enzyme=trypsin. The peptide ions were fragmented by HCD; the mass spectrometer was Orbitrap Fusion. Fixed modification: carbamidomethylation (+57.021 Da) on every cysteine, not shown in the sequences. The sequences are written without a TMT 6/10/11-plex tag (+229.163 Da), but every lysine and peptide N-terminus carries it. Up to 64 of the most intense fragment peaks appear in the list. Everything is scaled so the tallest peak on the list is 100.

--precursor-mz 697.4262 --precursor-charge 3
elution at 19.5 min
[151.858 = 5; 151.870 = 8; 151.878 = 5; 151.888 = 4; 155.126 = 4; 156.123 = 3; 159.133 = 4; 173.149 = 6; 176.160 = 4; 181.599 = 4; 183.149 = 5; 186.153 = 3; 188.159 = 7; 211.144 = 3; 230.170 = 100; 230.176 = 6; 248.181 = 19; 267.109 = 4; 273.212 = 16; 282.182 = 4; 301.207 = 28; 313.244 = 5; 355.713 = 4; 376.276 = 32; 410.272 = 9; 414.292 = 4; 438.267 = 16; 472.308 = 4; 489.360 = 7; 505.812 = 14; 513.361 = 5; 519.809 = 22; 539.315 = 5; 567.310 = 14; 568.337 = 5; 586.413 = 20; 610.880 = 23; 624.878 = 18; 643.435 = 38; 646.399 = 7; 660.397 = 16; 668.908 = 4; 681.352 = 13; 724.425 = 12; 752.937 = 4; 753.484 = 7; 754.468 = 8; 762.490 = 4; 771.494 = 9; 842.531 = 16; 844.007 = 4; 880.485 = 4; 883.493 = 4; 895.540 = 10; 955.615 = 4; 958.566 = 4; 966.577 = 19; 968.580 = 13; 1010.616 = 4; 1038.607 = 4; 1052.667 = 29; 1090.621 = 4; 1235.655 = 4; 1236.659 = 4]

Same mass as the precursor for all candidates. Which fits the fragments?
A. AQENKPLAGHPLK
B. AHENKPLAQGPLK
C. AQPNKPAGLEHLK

Choice B, AHENKPLAQGPLK.

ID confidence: 0.99
Marked peaks: 230.170 = cleaved tag, 643.435 = y4, 376.276 = y1, 1052.667 = y8, 301.207 = b1, 519.809 = b5^2, 586.413 = y3, 624.878 = b7^2, 842.531 = y6, 660.397 = b8^2, 438.267 = b2, 273.212 = a1, 567.310 = b3, 681.352 = b4, 724.425 = b9^2, 895.540 = y12^2, 771.494 = y5, 410.272 = a2, 754.468 = y5-NH3, 489.360 = y2, 539.315 = a3, 183.149 = internal PL-CO, 568.337 = b6^2, 762.490 = y10^2, 472.308 = internal NK, 1038.607 = b5, 955.615 = y7, 267.109 = internal HE, 1010.616 = a5, 752.937 = b10^2, 282.182 = internal PLA, 211.144 = internal PL